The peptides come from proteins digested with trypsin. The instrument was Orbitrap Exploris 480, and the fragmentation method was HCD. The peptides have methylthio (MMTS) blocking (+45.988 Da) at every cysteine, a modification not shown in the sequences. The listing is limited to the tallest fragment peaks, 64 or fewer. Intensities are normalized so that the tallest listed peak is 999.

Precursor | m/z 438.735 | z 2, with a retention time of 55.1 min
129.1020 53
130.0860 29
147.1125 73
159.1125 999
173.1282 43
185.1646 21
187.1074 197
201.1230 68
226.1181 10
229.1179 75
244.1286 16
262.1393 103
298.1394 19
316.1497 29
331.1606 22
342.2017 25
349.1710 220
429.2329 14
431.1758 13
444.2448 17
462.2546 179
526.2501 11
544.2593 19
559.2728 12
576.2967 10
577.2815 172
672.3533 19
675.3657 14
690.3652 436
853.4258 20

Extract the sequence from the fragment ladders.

Since the precursor at m/z 438.735 has charge 2+, its neutral mass is 875.455 Da.

In the y series, reading runs from the C-terminus and begins at water plus a proton (19.018):
y1 147.1125: +128.0947 = K
y2 262.1393: +115.0268 = D
y3 349.1710: +87.0317 = S
y4 462.2546: +113.0836 = L/I
y5 577.2815: +115.0269 = D
y6 690.3652: +113.0837 = L/I
Remaining mass between the last y ion and MH+: 186.10 = maybe W, or S + V; order not shown

Partial sequence: <gap 186.10>LDLSDK. I and L are not distinguished.

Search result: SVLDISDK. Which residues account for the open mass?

186.10 Da is SV, whose residues add up to 186.100.
The whole peptide comes to 875.460 Da, against 875.455 measured.

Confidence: very high
Assigned peaks: 147.1125 y1, 262.1393 y2, 349.1710 y3, 462.2546 y4, 577.2815 y5, 690.3652 y6, 187.1074 b2, 129.1020 y1-H2O, 130.0860 y1-NH3, 244.1286 y2-H2O, 331.1606 y3-H2O, 444.2448 y4-H2O, 559.2728 y5-H2O, 672.3533 y6-H2O, 159.1125 a2, 173.1282 int. IS-CO, 201.1230 int. IS, 229.1179 int. LD, 298.1394 int. DIS-H2O, 316.1497 int. DIS, 342.2017 int. LDI, 429.2329 int. LDIS, 431.1758 int. DISD